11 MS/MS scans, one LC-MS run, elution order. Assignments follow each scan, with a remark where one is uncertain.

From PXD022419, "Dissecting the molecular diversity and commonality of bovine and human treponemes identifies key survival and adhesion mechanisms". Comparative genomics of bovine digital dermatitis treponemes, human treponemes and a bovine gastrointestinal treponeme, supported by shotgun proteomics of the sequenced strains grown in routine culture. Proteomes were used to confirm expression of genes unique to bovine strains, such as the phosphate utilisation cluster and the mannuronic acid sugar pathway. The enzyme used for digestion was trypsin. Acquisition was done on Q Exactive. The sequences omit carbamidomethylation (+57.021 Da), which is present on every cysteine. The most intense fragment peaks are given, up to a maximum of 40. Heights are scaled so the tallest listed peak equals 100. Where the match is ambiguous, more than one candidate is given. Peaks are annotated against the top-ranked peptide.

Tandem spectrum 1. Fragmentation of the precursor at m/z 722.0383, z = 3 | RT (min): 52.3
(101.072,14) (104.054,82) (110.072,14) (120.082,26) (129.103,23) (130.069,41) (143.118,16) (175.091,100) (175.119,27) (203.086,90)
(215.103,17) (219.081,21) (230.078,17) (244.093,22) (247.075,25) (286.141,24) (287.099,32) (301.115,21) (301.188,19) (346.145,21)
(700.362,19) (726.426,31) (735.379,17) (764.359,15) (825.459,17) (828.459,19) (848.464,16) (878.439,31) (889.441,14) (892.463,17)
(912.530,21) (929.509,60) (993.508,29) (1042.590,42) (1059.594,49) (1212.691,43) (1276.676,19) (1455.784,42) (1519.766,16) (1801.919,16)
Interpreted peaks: 104.054: M immonium, 129.103: y1-H2O, 301.188: y3, 735.379: b7, 848.464: b8, 110.072: H immonium, 101.072: a2, 889.441: y9
Proposed peptide: AGLNEIHLPAMQPGSSIM[Oxidation]PGK
Match confidence: uncertain
Other contenders: AGLNEIHLPAM[Oxidation]QPGSSIMPGK (outside chance)

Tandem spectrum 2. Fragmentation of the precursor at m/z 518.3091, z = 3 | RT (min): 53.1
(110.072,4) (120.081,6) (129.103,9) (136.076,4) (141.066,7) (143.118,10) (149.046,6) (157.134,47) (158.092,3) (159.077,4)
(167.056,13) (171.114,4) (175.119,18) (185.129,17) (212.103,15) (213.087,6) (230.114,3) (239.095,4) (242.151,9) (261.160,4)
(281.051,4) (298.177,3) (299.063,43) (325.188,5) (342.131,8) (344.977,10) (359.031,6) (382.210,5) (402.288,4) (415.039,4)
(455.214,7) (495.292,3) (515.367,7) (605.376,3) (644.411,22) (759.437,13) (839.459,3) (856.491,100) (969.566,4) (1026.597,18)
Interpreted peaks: 856.491: y7, 157.134: a2, 644.411: y5, 175.119: y1, 1026.597: y9, 185.129: b2, 212.103: internal GTA-H2O, 759.437: y6, 143.118: internal LG-CO, 242.151: b3, 342.131: internal PDE, 141.066: internal GT-H2O, 455.214: internal IPDE, 515.367: y4, 213.087: internal PD, 325.188: b4-H2O, 969.566: y8, 402.288: y3, 171.114: internal LG, 159.077: internal GT, 230.114: internal GTA, 839.459: y7-NH3, 158.092: y1-NH3
Proposed peptide: ALGTALGIPDELVKR
Match confidence: secure
Modified residues: none; Calculated monoisotopic mass: 1551.8984 Da; Error: +4.5 ppm; Residues whose order the peaks leave open: A1-L2, T4-L6, V13-K14

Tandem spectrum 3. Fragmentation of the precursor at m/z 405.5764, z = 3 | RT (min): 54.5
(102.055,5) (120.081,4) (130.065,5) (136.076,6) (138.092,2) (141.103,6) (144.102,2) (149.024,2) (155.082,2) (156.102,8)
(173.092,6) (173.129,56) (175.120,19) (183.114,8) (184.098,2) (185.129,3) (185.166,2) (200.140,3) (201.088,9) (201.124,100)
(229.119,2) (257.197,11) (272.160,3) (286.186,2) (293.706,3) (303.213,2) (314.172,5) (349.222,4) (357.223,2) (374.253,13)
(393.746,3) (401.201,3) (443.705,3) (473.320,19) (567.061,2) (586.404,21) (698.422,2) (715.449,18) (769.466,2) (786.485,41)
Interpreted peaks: 201.124: a2, 786.485: y7, 586.404: y5, 473.320: y4, 175.120: y1, 715.449: y6, 374.253: y3, 201.088: internal AE, 173.092: internal AE-CO, 314.172: internal LAE, 102.055: E immonium, 349.222: y6-H2O++, 185.129: internal LA, 272.160: internal SLA, 393.746: y7++, 200.140: internal AK, 293.706: y5++, 401.201: internal SLAE, 229.119: b2, 698.422: y6-NH3, 286.186: y2-NH3, 303.213: y2, 357.223: y3-NH3
Proposed peptide: DLSLAELVAKR
Match confidence: secure
Modified residues: none; Calculated monoisotopic mass: 1213.7030 Da; Error: +3.6 ppm; Residues whose order the peaks leave open: D1-L2, S3-L4

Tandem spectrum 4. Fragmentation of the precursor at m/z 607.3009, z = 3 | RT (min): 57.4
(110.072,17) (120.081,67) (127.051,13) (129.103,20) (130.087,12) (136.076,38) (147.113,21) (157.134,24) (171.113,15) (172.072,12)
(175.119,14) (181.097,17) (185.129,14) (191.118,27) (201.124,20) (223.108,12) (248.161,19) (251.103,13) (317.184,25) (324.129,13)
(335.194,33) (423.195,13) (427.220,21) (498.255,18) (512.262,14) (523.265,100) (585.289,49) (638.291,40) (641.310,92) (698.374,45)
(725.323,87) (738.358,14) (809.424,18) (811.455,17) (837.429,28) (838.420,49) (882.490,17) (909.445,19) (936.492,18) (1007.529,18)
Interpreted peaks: 523.265: y5, 725.323: y7, 120.081: F immonium, 638.291: y6, 427.220: internal PTVE, 909.445: y9, 175.119: y1, 172.072: b2
Proposed peptide: GNPTVEVDVALSDGSFGR
Match confidence: probable
Modified residues: none; Calculated monoisotopic mass: 1818.8748 Da; Error: +3.3 ppm; Residues whose order the peaks leave open: G1-N2, P3-V9, A10-L11, G14-G17
Likely interfering peptide: AFVGHEPVVALLSYSTK [z=3] - 147.113: y1, 248.161: y2, 335.194: y3, 498.255: y4, 512.262: b5, 585.289: y5, 641.310: b6, 698.374: y6, 738.358: b7, 811.455: y7, 837.429: b8, 882.490: y8, 936.492: b9, 1007.529: b10

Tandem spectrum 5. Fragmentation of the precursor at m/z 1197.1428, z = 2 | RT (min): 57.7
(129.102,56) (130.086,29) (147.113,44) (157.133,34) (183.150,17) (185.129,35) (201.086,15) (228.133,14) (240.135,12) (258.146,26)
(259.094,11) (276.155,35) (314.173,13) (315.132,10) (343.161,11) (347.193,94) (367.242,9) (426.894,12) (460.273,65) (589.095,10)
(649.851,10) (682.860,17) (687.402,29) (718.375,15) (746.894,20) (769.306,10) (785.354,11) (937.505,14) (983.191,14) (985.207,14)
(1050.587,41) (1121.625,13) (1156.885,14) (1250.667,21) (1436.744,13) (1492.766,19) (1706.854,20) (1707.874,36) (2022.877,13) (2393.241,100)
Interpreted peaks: 347.193: y3, 460.273: y4, 129.102: y1-H2O, 147.113: y1, 1050.587: b9, 276.155: y2, 185.129: b2, 157.133: a2, 130.086: y1-NH3, 687.402: y7, 258.146: y2-H2O, 1250.667: b11, 746.894: b14++, 1706.854: b16, 1492.766: b14, 682.860: b12++, 201.086: internal AE, 718.375: b13++, 228.133: internal AGV, 937.505: b8, 314.173: b3, 1121.625: b10, 343.161: internal AGVD, 367.242: internal PIR
Proposed peptide: ALEEPIRQIAENAGVDGAVIAEK
Match confidence: secure
Modified residues: none; Calculated monoisotopic mass: 2392.2598 Da; Error: +4.7 ppm; Residues whose order the peaks leave open: A1-L2, E4-Q8, V15-D16, G17-V19

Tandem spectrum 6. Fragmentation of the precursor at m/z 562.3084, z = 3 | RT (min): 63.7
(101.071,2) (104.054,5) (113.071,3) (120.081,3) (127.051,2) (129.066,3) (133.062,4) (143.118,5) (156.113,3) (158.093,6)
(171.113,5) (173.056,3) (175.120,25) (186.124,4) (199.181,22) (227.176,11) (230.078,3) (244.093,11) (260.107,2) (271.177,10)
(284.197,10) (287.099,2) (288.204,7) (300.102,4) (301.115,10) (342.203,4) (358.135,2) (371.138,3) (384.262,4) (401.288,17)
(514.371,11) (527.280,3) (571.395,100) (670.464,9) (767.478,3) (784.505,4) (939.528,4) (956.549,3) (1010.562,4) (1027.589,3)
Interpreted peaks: 571.395: y5, 175.120: y1, 199.181: a2, 401.288: y3, 227.176: b2, 244.093: internal DQ, 514.371: y4, 301.115: internal DQG, 271.177: y2-NH3, 284.197: internal GLL, 670.464: y6, 288.204: y2, 158.093: y1-NH3, 171.113: internal GL, 143.118: internal GL-CO, 104.054: M immonium, 784.505: y7, 384.262: y3-NH3, 342.203: b3, 939.528: y9-NH3, 1010.562: y10-NH3, 129.066: internal AG, 527.280: b5, 230.078: internal DN, 173.056: internal GD, 1027.589: y10, 767.478: y7-NH3, 956.549: y9, 287.099: internal GDN, 358.135: internal AGDN, 101.071: Q immonium, 260.107: internal GMA
Proposed peptide: LLDQGMAGDNVGLLLR
Match confidence: secure
Modified residues: none; Calculated monoisotopic mass: 1683.8978 Da; Error: +3.3 ppm; Residues whose order the peaks leave open: Q4-G5, G8-D9

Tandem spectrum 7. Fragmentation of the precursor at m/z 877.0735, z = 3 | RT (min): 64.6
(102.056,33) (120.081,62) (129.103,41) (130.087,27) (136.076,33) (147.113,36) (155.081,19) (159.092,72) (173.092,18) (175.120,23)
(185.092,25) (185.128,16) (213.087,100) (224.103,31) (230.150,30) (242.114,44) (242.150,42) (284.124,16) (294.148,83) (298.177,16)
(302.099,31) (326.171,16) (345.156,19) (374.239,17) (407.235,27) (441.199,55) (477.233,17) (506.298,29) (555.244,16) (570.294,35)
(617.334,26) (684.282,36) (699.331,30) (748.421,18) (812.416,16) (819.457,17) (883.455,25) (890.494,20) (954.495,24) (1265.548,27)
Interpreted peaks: 294.148: y2, 120.081: F immonium, 441.199: internal PDID, 242.114: b3-H2O, 129.103: y1-H2O, 147.113: y1, 684.282: internal PDIDNE, 570.294: y4, 102.056: E immonium, 136.076: Y immonium, 302.099: internal GDE, 230.150: y2-CH4SO, 699.331: y5, 506.298: y4-CH4SO, 407.235: y3, 130.087: y1-NH3, 883.455: y7, 954.495: y8, 890.494: y8-CH4SO, 155.081: b2-H2O, 173.092: b2, 748.421: y6-CH4SO, 819.457: y7-CH4SO, 477.233: internal ALEY, 284.124: internal APD, 812.416: y6, 326.171: internal PDI, 555.244: internal PDIDN
Proposed peptide: ATSVGDEGGFAPDIDNEAALEYIM[Oxidation]K
Match confidence: probable
Modified residues: oxidation on M24; Calculated monoisotopic mass: 2628.1901 Da; Error: +3.2 ppm; Residues whose order the peaks leave open: A1-T2, S3-E17

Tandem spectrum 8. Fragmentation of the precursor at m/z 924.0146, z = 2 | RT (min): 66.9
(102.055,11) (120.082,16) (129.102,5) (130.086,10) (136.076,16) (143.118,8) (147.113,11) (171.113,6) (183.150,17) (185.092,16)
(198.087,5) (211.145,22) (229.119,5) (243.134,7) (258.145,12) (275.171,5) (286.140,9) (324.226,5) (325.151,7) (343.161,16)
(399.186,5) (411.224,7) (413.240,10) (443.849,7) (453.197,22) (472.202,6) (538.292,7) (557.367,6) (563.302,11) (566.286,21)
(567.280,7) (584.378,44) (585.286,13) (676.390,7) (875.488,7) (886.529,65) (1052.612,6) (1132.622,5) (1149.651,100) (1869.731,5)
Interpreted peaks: 1149.651: y10, 584.378: y5, 211.145: internal IP, 453.197: internal PPEE, 566.286: internal PPEEI, 183.150: internal IP-CO, 343.161: b4, 585.286: b6, 258.145: a3, 102.055: E immonium, 147.113: y1, 130.086: y1-NH3, 413.240: internal LGIE, 286.140: b3, 143.118: internal LG-CO, 325.151: b4-H2O, 243.134: internal IE, 567.280: b6-H2O, 171.113: internal LG, 324.226: internal IPL, 129.102: y1-H2O, 1132.622: y10-NH3, 275.171: y2, 229.119: internal DL
Proposed peptide: GDLGIEIPPEEIPLVQK
Match confidence: secure
Modified residues: none; Calculated monoisotopic mass: 1846.0088 Da; Error: +3.2 ppm; Residues whose order the peaks leave open: G1-L3, I5-E6, P8-I12, P13-V15

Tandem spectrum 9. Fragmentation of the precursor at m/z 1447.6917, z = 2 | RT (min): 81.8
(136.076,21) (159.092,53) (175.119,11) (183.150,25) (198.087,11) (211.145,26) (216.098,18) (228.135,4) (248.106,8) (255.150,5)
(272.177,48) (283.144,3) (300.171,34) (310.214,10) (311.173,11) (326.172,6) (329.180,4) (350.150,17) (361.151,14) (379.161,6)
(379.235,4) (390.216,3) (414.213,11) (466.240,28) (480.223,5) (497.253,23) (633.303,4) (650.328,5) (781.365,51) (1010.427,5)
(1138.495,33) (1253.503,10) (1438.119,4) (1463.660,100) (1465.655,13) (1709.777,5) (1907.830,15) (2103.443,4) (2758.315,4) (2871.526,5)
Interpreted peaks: 1463.660: y12, 159.092: W immonium, 781.365: y6, 272.177: a2, 300.171: b2, 1138.495: y9, 466.240: y4, 211.145: internal PI, 183.150: internal PI-CO, 497.253: b4-H2O, 136.076: Y immonium, 216.098: internal NT, 1907.830: y16, 361.151: internal NTY-H2O, 311.173: internal INT-H2O, 175.119: y1, 198.087: internal NT-H2O, 414.213: b3, 310.214: internal PIV, 1253.503: y10, 379.161: internal NTY, 326.172: internal DPL, 1010.427: y8, 228.135: internal IN, 329.180: internal INT
Proposed peptide: WINTYPIVSIEDPLDQNDWEGYAR
Match confidence: probable
Modified residues: none; Calculated monoisotopic mass: 2893.3559 Da; Error: +4.5 ppm; Residues whose order the peaks leave open: W1-I2, T4-V8, S9-D12, P13-L14, N17-D18, W19-E20, G21-A23

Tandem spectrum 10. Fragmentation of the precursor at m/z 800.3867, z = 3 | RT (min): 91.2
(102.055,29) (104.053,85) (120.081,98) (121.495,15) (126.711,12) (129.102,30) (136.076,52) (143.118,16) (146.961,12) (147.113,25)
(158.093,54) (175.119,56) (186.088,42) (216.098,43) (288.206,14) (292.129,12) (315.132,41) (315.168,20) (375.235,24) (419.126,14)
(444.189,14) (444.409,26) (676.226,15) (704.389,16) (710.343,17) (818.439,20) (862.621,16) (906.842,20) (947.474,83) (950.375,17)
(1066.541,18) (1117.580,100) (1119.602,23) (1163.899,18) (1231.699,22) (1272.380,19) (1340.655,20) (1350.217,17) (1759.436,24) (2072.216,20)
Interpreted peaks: 1117.580: y10, 104.053: M immonium, 947.474: y8, 175.119: y1, 158.093: a2, 136.076: Y immonium, 186.088: b2, 315.132: b3, 102.055: E immonium, 375.235: y3, 818.439: y7, 315.168: internal NSL, 950.375: b8-NH3, 704.389: y6, 288.206: y2
Proposed peptide: NAELYNMMMALGIENSLESLR
Match confidence: probable
Modified residues: none; Calculated monoisotopic mass: 2398.1331 Da; Error: +2.2 ppm; Residues whose order the peaks leave open: N1-A2, L4-L11, G12-I13, S16-E18

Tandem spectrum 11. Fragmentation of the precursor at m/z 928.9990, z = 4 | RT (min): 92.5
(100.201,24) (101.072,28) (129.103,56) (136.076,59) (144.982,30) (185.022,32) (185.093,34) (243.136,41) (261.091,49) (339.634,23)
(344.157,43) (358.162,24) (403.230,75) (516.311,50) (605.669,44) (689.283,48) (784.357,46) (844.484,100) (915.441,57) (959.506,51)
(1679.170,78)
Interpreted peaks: 844.484: y8, 403.230: y4, 915.441: b8, 129.103: y1-H2O, 959.506: y9, 516.311: y5, 261.091: b2, 784.357: b7-H2O, 344.157: internal TGGQ, 101.072: Q immonium, 358.162: internal LED
Proposed peptide: EMLEDIAILTGGQVISEELGLKLETADISQLGQAK
Match confidence: uncertain